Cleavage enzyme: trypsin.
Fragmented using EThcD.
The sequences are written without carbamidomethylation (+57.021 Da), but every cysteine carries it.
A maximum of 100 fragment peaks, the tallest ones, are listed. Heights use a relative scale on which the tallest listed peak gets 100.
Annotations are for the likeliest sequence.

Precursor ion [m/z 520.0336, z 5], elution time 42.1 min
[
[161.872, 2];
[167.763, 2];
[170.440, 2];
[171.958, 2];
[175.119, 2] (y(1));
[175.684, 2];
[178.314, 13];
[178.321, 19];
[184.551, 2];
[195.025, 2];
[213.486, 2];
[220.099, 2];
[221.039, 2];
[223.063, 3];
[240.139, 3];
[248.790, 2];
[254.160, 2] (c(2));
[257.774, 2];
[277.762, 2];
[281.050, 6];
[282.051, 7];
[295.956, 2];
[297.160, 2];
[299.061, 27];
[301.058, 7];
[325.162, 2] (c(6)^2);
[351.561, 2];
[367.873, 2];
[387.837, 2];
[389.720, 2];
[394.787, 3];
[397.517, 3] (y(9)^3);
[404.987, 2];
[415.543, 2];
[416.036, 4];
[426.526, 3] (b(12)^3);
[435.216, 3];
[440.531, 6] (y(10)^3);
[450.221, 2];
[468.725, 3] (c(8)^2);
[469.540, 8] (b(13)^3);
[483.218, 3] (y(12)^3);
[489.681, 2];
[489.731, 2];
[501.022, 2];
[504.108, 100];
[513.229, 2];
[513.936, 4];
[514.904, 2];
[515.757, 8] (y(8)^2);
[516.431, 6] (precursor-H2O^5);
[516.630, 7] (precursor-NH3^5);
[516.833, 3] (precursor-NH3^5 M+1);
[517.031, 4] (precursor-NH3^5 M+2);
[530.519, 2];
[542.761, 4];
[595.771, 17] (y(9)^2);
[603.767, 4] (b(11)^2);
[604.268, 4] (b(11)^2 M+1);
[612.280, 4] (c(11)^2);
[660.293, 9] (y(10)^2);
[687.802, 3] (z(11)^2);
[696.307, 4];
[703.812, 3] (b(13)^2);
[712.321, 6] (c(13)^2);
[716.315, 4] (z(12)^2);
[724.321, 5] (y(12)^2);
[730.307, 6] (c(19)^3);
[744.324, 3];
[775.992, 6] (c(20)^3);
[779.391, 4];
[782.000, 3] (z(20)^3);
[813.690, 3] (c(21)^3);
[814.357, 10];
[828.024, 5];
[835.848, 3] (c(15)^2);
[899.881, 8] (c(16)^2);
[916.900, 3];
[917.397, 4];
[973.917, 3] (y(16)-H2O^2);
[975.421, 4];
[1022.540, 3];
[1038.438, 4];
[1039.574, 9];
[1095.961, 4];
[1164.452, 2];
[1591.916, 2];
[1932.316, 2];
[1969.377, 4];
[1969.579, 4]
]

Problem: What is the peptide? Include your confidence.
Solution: VHNSGHWTTEGAECSQFENHLR - 99%

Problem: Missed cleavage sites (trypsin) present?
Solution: No site was missed.

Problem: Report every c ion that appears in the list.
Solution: c2, c6, c8, c11, c13, c15, c16, c19, c20 and c21.

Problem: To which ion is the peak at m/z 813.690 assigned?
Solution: The m/z 813.690 peak is c(21)^3, meaning the first 21 residues (VHNSGHWTTEGAECSQFENHL), charge 3+.

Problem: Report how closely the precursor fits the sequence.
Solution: The mass error is +0.3 ppm, as the calculated m/z is 520.0335.